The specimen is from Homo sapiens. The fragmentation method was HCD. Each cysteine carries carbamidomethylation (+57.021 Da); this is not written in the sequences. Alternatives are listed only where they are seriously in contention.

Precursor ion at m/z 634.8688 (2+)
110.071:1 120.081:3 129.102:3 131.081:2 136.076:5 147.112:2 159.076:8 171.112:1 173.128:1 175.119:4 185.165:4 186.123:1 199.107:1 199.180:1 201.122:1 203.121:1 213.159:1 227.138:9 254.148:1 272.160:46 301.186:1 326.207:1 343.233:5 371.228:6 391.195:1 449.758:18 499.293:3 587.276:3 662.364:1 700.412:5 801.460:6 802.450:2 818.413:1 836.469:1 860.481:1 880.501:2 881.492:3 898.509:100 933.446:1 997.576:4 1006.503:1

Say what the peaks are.
175.119 y(1); 700.412 y(6); 801.460 y(7); 898.509 y(8); 449.758 y(8)++; 997.576 y(9); 499.293 y(9)++; 159.076 b(2); 272.160 b(3); 371.228 b(4); 880.501 y(8)-H2O; 254.148 b(3)-H2O; 131.081 a(2); 343.233 a(4); 171.112 internal PT-CO; 185.165 internal LV-CO; 199.107 internal PT; 213.159 internal LV

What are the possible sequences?
SALVPTGNLQLR
Match confidence: 0.99

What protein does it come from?
Queuine tRNA-ribosyltransferase catalytic subunit 1 (QTRT1, Q9BXR0), residues 291 to 302.

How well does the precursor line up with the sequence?
Calculation gives m/z 634.8697, hence an error of -1.4 ppm.

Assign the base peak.
For m/z 898.509, the assignment is y(8): the last 8 residues (PTGNLQLR), charge 1+.